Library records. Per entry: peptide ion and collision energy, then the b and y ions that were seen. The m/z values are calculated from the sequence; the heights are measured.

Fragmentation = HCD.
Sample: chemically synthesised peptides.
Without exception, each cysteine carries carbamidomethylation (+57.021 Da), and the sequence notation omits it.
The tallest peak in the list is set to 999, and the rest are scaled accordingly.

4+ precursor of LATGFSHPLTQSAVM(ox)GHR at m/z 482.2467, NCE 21
175.119 7 y1
185.128 194 b2
258.621 10 y4^2+
286.176 18 b3
308.155 23 y5^2+
312.178 4 y2
343.674 6 y6^2+
369.199 34 y3
387.190 13 y7^2+
404.877 45 y11^3+
450.563 4 y12^3+
451.219 10 y8^2+
462.751 4 b9^2+
479.574 19 y13^3+
501.743 11 y9^2+
516.235 70 y4
528.596 32 y14^3+
547.604 140 y15^3+
558.285 2 y10^2+
581.286 999 y16^3+
584.623 7 b17^3+
604.965 248 y17^3+
606.811 64 y11^2+
615.303 47 y5
620.820 6 b12^2+
656.338 5 b13^2+
675.341 14 y12^2+
686.340 14 y6
714.357 4 b7
718.857 20 y13^2+
773.372 20 y7
792.391 14 y14^2+
820.902 28 y15^2+

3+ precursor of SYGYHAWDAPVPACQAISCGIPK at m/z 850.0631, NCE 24
147.113 39 y1
244.166 535 y2
251.103 13 b2
357.250 18 y3
414.271 17 y4
526.217 43 b9^2+
567.276 64 y10^2+
574.302 48 y5
574.743 196 b10^2+
608.246 26 b5
624.278 34 b11^2+
651.321 999 y12^2+
661.334 158 y6
672.804 22 b12^2+
679.283 51 b6
708.323 23 b13^2+
749.381 18 y14^2+
774.418 134 y7
842.413 39 y16^2+
845.455 147 y8
852.367 18 b15^2+
865.363 38 b7
887.886 51 b16^2+
973.514 91 y9
980.390 66 b8
1051.427 239 b9
1096.470 24 b20^2+
1133.544 83 y10
1148.480 21 b10
1204.581 32 y11
1247.548 463 b11
1301.634 261 y12
1415.638 24 b13

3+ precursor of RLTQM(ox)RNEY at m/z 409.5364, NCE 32
182.081 999 y1
270.192 958 b2
371.240 420 b3
401.721 252 b6^2+
458.743 518 b7^2+
499.299 307 b4
523.264 331 b8^2+
581.268 222 y4
728.303 104 y5

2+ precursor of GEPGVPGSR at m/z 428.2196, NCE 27
175.119 5 y1
187.071 70 b2
208.616 10 y4^2+
258.150 8 y5^2+
262.151 1 y2
284.124 4 b3
319.172 9 y3
335.188 999 y7^2+
341.146 9 b4
416.225 472 y4
440.214 28 b5
515.294 29 y5
572.315 93 y6
669.368 227 y7

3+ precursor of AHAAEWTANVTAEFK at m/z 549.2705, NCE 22
147.113 33 y1
209.103 63 b2
280.140 32 b3
294.181 108 y2
298.158 14 y5^2+
333.653 76 b6^2+
351.178 13 b4
384.177 244 b7^2+
404.714 114 y7^2+
419.696 91 b8^2+
423.224 39 y3
440.232 83 y8^2+
476.717 192 b9^2+
480.220 180 b5
490.756 31 y9^2+
494.261 230 y4
526.251 221 b10^2+
576.775 46 b11^2+
595.309 999 y5
666.299 296 b6
676.815 15 b13^2+
694.377 300 y6
750.349 117 b14^2+
767.347 326 b7
808.420 838 y7
838.384 211 b8
879.457 333 y8
952.427 290 b9
980.505 46 y9
1051.496 15 b10

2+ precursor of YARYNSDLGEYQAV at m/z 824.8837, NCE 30
118.086 82 y1
189.123 128 y2
235.108 20 b2
317.182 69 y3
391.209 56 b3
435.691 31 b7^2+
480.245 31 y4
492.233 42 b8^2+
520.743 61 b9^2+
554.272 25 b4
585.265 196 b10^2+
666.309 23 y6
666.796 64 b11^2+
668.315 49 b5
730.826 37 b12^2+
755.347 47 b6
766.344 143 b13^2+
870.374 339 b7
983.458 306 b8
1040.480 210 b9
1169.522 999 b10
1332.585 297 b11
1460.644 84 b12

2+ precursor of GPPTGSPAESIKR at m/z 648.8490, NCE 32
155.081 462 b2
175.119 75 y1
252.134 59 b3
303.214 16 y2
353.182 60 b4
410.203 15 b5
444.251 13 y8^2+
497.235 74 b6
503.330 45 y4
571.812 94 y11^2+
620.338 205 y12^2+
632.373 16 y5
703.410 20 y6
800.462 410 y7
887.495 139 y8
944.516 261 y9
1045.564 215 y10
1142.616 999 y11

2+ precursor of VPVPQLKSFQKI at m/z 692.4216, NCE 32
132.102 34 y1
197.128 999 b2
260.197 206 y2
296.197 333 b3
388.255 21 y3
393.250 16 b4
496.300 19 y8^2+
535.324 49 y4
544.827 623 y9^2+
594.361 51 y10^2+
622.356 104 y5
626.874 39 b11^2+
634.392 38 b6
642.887 88 y11^2+
750.451 127 y6
863.535 124 y7
991.594 52 y8
996.588 24 b9
1088.646 815 y9
1124.646 41 b10
1187.715 83 y10
1284.767 20 y11

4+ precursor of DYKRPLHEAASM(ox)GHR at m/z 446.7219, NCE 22
175.119 188 y1
258.621 219 y4^2+
302.137 354 y5^2+
312.178 187 y2
337.656 123 y6^2+
337.819 120 y9^3+
347.182 121 b8^3+
369.199 816 y3
370.861 87 b9^3+
373.174 123 y7^2+
394.540 178 b10^3+
423.551 184 b11^3+
437.695 302 y8^2+
455.748 472 b7^2+
459.898 233 y12^3+
502.597 999 y13^3+
516.235 224 y4
520.270 193 b8^2+
537.256 169 b14^3+
555.788 306 b9^2+
591.307 645 b10^2+
603.267 177 y5
634.823 346 b11^2+

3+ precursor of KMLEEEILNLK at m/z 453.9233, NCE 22
147.113 37 y1
244.166 66 y4^2+
251.638 21 b4^2+
260.143 22 b2
260.197 123 y2
300.708 228 y5^2+
373.227 101 b3
374.240 296 y3
380.681 62 b6^2+
487.324 999 y4
502.269 241 b4
600.408 528 y5
631.312 316 b5
729.451 206 y6
760.355 677 b6
858.493 36 y7
873.439 123 b7

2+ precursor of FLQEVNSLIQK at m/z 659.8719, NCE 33
147.113 283 y1
261.160 545 b2
275.171 539 y2
388.255 512 y3
389.218 302 b3
401.245 29 y7^2+
501.340 222 y4
518.261 176 b4
529.796 82 y9^2+
586.338 21 y10^2+
588.372 397 y5
617.329 38 b5
702.414 902 y6
731.372 18 b6
801.483 746 y7
818.404 19 b7
930.525 999 y8
1058.584 767 y9
1171.668 56 y10

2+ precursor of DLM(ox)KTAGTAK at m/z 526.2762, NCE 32
147.113 918 y1
218.150 291 y2
229.118 460 b2
319.198 53 y3
376.154 215 b3
412.221 999 y8^2+
447.256 313 y5
468.763 512 y9^2+
548.304 884 y6
676.399 905 y7
823.434 473 y8
834.403 67 b8
905.440 120 b9